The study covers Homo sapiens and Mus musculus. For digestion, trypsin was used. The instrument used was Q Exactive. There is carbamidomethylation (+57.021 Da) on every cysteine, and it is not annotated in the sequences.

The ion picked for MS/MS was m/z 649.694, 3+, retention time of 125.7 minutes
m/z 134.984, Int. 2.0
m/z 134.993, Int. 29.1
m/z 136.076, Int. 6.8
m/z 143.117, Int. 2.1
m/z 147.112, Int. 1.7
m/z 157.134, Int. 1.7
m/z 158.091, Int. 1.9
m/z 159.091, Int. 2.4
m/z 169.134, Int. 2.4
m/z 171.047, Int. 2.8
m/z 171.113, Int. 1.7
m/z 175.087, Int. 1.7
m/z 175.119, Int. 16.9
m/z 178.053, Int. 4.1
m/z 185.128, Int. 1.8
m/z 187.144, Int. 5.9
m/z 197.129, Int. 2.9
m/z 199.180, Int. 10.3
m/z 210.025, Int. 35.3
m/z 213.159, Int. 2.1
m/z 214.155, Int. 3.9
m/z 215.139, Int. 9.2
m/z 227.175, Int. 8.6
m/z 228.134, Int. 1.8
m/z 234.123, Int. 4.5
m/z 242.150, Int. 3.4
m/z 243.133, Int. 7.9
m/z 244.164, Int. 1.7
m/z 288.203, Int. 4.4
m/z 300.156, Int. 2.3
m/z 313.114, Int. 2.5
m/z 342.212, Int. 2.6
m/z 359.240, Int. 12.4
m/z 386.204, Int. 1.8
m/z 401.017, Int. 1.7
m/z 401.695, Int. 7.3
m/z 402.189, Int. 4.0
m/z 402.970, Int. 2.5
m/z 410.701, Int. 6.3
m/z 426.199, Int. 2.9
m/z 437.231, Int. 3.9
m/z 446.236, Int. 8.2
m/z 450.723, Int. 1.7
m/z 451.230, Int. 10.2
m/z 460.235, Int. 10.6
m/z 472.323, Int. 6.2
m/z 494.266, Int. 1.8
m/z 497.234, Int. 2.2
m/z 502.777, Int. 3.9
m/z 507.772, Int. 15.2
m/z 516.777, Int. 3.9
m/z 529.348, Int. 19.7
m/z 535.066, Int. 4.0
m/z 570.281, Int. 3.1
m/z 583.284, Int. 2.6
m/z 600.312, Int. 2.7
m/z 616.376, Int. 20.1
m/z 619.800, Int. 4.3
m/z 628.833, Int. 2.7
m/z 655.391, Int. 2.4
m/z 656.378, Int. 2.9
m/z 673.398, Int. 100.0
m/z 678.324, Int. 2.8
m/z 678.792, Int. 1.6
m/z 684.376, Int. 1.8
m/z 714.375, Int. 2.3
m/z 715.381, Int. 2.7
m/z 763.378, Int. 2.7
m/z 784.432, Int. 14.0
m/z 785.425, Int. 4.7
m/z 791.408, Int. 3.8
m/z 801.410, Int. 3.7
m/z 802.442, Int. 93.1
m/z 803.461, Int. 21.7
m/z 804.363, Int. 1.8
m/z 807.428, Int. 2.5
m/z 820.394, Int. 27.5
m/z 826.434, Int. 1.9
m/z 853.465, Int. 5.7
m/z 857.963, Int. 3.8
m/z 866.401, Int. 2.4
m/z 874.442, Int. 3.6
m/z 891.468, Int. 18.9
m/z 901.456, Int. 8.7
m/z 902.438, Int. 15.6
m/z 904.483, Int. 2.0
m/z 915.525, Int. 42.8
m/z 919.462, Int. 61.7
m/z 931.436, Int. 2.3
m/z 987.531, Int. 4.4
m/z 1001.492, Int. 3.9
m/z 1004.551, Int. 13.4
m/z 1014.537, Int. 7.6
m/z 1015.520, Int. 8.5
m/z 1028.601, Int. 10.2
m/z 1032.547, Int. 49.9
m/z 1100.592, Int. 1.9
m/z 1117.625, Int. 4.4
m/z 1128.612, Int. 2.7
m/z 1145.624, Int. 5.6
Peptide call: QISRDYGVLLEGSGLALR
P(correct): 99%
Modified residues: none
Formula: C85H143N25O27
Intensity explained: 76%
Backbone bonds with an ion: 14 of 17
Protein: Thioredoxin-dependent peroxide reductase, mitochondrial (PRDX3, P30048)
Position in protein: 167-184
Organism: Homo sapiens
Annotation:
mz,ion
136.076,imm(Y)
143.117,internal GL-CO
157.134,internal LA-CO
158.091,y1-NH3
171.113,internal GL
175.119,y1
185.128,internal LA
199.180,internal LL-CO
213.159,internal VL
214.155,a2
215.139,internal LE-CO
227.175,internal LL
242.150,b2
243.133,internal LE
288.203,y2
300.156,internal LEG
342.212,y3-NH3
359.240,y3
401.695,b7-H2O²⁺
402.189,b7-NH3²⁺
410.701,b7²⁺
451.230,b8-H2O²⁺
460.235,b8²⁺
472.323,y4
507.772,b9-H2O²⁺
516.777,b9²⁺
529.348,y5
583.284,b5-NH3
600.312,b5
616.376,y6
628.833,b11-H2O²⁺
655.391,y7-H2O
656.378,y7-NH3
673.398,y7
763.378,b6
784.432,y8-H2O
802.442,y8
820.394,b7
853.465,y16²⁺
891.468,a8
901.456,b8-H2O
902.438,b8-NH3
915.525,y9
919.462,b8
1004.551,a9
1014.537,b9-H2O
1015.520,b9-NH3
1028.601,y10
1032.547,b9
1128.612,b10-NH3
1145.624,b10